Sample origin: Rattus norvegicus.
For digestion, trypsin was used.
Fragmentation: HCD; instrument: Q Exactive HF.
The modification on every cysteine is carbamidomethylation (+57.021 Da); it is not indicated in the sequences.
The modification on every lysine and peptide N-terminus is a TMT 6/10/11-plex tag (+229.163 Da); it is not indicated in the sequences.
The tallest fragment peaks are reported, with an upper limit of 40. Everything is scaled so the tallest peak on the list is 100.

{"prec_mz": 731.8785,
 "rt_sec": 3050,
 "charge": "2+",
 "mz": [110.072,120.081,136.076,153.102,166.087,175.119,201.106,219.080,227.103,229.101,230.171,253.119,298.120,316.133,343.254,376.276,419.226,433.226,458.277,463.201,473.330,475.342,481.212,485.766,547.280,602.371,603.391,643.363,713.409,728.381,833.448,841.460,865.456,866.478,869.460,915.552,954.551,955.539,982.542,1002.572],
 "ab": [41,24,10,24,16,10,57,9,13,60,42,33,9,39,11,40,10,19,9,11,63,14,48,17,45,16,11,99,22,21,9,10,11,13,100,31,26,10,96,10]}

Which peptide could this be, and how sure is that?
LQGDPELPMSF
Confidence: confident, 99%

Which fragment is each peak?
imm F = 120.081, y1 = 166.087, whole tag = 230.171, y2 = 253.119, internal-PMS-H2O = 298.120, internal-PMS = 316.133, b1 = 343.254, y4-H2O = 463.201, y4 = 481.212, b4 = 643.363, a6 = 841.460, b6 = 869.460, a7 = 954.551, b7 = 982.542